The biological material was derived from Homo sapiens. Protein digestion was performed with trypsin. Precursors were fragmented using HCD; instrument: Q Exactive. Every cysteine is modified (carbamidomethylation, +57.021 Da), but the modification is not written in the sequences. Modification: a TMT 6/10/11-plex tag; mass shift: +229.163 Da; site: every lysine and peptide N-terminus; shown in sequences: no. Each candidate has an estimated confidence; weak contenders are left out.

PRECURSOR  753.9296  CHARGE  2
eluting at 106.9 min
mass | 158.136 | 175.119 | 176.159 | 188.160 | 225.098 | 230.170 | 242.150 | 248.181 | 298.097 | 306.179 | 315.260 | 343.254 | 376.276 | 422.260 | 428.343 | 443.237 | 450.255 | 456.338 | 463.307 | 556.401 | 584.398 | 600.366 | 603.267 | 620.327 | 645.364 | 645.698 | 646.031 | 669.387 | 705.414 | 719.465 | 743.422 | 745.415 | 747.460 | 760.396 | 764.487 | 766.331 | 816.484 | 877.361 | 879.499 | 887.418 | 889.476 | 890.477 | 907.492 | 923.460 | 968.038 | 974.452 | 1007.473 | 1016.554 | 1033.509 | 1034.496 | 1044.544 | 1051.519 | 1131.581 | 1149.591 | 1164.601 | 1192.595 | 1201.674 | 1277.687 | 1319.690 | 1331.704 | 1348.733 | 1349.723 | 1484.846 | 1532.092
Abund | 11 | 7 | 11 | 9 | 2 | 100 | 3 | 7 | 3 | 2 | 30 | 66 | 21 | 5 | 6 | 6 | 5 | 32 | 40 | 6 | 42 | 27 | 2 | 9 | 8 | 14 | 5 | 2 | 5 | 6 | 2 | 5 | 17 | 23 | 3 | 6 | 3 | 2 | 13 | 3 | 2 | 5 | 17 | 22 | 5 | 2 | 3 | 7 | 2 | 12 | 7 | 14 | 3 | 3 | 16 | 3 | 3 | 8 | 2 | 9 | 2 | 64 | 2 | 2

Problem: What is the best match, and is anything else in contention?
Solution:
1) LIQYCHSK, 99%

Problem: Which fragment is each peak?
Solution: whole tag = 230.170, b1+ = 343.254, b3+ = 584.398, y2+ = 463.307, b2+ = 456.338, a1+ = 315.260, y3+ = 600.366, y4+ = 760.396, y5+ = 923.460, y1+ = 376.276, b5+ = 907.492, b4+ = 747.460, y7+ = 1164.601, y6+ = 1051.519, a5+ = 879.499, y6-NH3+ = 1034.496, a6+ = 1016.554, b6+ = 1044.544, a2+ = 428.343, a4+ = 719.465, a3+ = 556.401, prec-NH3++ = 745.415, b7+ = 1131.581, internal-CH = 298.097, internal-IQ = 242.150, y6-H2O+ = 1033.509, internal-HS = 225.098, b5-H2O+ = 889.476

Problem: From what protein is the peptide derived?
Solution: Aldo-keto reductase family 1 member B10 (AKR1B10, O60218), residues 196 to 203 (not unique: other genes encoding it, 1).

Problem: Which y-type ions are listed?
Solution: y1, y2, y3, y4, y5, y6 and y7.

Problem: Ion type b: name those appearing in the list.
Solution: b1, b2, b3, b4, b5, b6 and b7.